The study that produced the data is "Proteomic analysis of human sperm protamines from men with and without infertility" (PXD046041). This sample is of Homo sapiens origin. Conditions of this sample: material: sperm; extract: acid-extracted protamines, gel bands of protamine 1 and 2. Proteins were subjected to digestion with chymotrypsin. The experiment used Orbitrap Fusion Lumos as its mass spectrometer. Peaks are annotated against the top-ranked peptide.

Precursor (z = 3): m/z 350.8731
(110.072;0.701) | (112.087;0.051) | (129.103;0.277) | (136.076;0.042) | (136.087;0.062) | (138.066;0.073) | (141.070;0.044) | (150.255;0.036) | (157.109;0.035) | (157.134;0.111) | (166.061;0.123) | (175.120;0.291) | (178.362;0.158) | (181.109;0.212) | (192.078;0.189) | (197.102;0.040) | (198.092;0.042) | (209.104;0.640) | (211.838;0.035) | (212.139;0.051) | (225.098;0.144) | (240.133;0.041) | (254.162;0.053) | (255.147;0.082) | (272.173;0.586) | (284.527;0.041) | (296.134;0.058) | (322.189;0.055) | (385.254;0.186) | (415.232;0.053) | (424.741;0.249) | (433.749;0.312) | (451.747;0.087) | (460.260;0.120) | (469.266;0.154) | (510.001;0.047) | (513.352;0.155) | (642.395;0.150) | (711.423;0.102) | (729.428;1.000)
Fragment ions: 175.120 = y1; 272.173 = y2; 385.254 = y3; 513.352 = y4; 642.395 = y5; 729.428 = y6; 433.749 = y7(2+); 469.266 = y8(2+); 322.189 = b3; 157.109 = y1-H2O; 254.162 = y2-H2O; 255.147 = y2-NH3; 711.423 = y6-H2O; 424.741 = y7-H2O(2+); 460.260 = y8-H2O(2+); 157.134 = a2; 181.109 = int(AH-CO); 197.102 = int(HS-CO); 209.104 = int(AH); 225.098 = int(HS); 296.134 = int(AHS); 110.072 = imm. H; 112.087 = imm. R-NH3
Best candidate: IAHSEKLPR (99%)
Modifications: none | Molecular formula: C46H79N15O13 | Calculated mass: 1049.5982 Da | Error: -0.7 ppm | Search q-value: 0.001 | From protein: Sperm acrosome-associated protein 9 (SPACA9, Q96E40) | Residues: 152-160 | Species: Homo sapiens | Cleavage: one end was not made by the enzyme